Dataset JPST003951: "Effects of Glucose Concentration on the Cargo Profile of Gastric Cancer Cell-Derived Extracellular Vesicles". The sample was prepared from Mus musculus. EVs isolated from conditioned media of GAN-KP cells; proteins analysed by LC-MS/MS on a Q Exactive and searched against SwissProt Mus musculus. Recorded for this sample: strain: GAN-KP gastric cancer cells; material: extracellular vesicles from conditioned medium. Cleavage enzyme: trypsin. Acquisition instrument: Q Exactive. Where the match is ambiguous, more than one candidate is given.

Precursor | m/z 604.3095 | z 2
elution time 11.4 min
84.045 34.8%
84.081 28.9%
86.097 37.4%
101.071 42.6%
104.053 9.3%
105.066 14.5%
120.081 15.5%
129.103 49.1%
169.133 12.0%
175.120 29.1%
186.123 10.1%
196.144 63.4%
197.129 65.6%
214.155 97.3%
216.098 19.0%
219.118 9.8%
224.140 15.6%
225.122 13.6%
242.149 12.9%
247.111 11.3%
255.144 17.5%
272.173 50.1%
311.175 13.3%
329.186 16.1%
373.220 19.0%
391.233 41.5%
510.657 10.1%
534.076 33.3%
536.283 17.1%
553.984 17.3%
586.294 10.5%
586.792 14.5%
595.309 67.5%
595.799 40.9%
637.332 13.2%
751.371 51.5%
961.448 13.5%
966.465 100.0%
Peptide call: QLSQNTYTPR (confidence 0.99)
PTMs: none | Molecular formula: C51H82N16O18 | Precursor mass error: +4.3 ppm | Backbone bonds with an ion: 8 of 9 | Protein: Transferrin receptor protein 1 (Tfrc, Q62351) | Observed mass: 1206.604 Da | Residues whose order the peaks leave open: Q1-L2
Peak annotations:
84.045 34.8% <imm(Q-17)>
84.081 28.9% <n/a>
86.097 37.4% <imm(L/I)>
101.071 42.6% <a1>
104.053 9.3% <n/a>
105.066 14.5% <n/a>
120.081 15.5% <n/a>
129.103 49.1% <n/a>
169.133 12.0% <n/a>
175.120 29.1% <y1>
186.123 10.1% <n/a>
196.144 63.4% <n/a>
197.129 65.6% <n/a>
214.155 97.3% <a2>
216.098 19.0% <int(SQ)>
219.118 9.8% <n/a>
224.140 15.6% <b2-18>
225.122 13.6% <b2-17>
242.149 12.9% <b2>
247.111 11.3% <n/a>
255.144 17.5% <y2-17>
272.173 50.1% <y2>
311.175 13.3% <b3-18>
329.186 16.1% <b3>
373.220 19.0% <y3>
391.233 41.5% <n/a>
510.657 10.1% <n/a>
534.076 33.3% <n/a>
536.283 17.1% <y4>
553.984 17.3% <n/a>
586.294 10.5% <n/a>
586.792 14.5% <n/a>
595.309 67.5% <prec-18^2+>
595.799 40.9% <prec-17^2+>
637.332 13.2% <y5>
751.371 51.5% <y6>
961.448 13.5% <n/a>
966.465 100.0% <y8>